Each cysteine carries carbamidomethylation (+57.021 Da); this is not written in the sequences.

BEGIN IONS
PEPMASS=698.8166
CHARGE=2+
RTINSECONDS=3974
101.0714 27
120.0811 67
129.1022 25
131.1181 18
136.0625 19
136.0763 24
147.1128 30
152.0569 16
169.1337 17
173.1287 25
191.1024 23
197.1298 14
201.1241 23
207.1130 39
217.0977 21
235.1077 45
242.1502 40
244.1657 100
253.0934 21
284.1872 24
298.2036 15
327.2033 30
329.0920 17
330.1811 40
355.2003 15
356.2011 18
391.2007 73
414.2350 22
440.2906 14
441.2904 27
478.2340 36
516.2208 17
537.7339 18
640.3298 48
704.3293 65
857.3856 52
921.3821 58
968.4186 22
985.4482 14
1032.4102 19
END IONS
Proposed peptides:
#1 FSLQGCPESPM[+15.9949]K (confident, 99%)
Molecular formula: C59H93N15O20S2
Calculated monoisotopic mass: 1395.6163 Da
Share of listed intensity explained: 66%
Species: Caenorhabditis elegans
Observed mass: 1395.619 Da
Order not fixed by the main ion series: F1-S2, L3-Q4, G5-C6, P7-E8, P10-M11
Assigned peaks: 147.1128 -> y1; 391.2007 -> y3; 478.2340 -> y4; 704.3293 -> y6; 921.3821 -> y8; 235.1077 -> b2; 129.1022 -> y1-H2O; 327.2033 -> y3-CH4SO; 414.2350 -> y4-CH4SO; 640.3298 -> y6-CH4SO; 857.3856 -> y8-CH4SO; 985.4482 -> y9-CH4SO; 1032.4102 -> y9-NH3; 516.2208 -> y9-H2O^2+; 217.0977 -> b2-H2O; 330.1811 -> b3-H2O; 207.1130 -> a2; 173.1287 -> int. SL-CO; 201.1241 -> int. SL; 242.1502 -> int. LQ; 101.0714 -> Imm-Q; 120.0811 -> Imm-F

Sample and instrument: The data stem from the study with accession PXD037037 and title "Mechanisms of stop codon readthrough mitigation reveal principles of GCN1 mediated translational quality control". The study covers Caenorhabditis elegans and Homo sapiens. The peptides come from proteins digested with trypsin. Instrument and fragmentation method: Q Exactive HF, HCD.